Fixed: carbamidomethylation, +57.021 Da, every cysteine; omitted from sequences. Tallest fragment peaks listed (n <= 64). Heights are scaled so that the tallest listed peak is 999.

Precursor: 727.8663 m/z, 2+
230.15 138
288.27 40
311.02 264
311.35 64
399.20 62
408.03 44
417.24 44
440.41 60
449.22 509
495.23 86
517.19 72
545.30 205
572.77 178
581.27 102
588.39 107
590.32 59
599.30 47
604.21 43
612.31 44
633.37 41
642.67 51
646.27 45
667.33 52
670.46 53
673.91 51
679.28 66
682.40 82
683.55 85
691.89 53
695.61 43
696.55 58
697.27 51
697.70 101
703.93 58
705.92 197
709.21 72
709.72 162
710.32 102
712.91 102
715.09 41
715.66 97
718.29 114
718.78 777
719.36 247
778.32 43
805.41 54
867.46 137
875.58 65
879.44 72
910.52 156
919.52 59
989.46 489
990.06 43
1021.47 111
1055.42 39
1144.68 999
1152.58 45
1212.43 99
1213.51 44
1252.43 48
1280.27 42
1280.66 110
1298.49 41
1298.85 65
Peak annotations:
545.30  y5
805.41  y7
919.52  y8
1144.68  y10
572.77  y10++
311.02  b2
408.03  b3
910.52  b7
230.15  y2-H2O
633.37  b5-NH3
1280.66  a11
718.78  precursor-H2O++
Best hit: YM(ox)PQNPYLIATK
How sure: firm
Modified residues: oxidation on M2 | Calculated mass: 1453.7275 Da | Backbone bonds with an ion: 5 of 11 | Protein's organism: Prymnesium parvum | Observed mass: 1453.718 Da | Residues whose order the peaks leave open: Y1-M2, P6-Y7, L8-K12

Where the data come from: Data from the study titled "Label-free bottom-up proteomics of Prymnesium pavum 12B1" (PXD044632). Sample: Prymnesium parvum. Recorded for this sample: strain: 12B1; material: lyophilized cell pellet; extract: tryptic peptides (urea/SDS lysate). The peptides come from proteins digested with trypsin. Acquisition details: instrument Orbitrap Fusion, fragmentation CID. Low-resolution MS/MS; allow 0.5 m/z on fragment masses.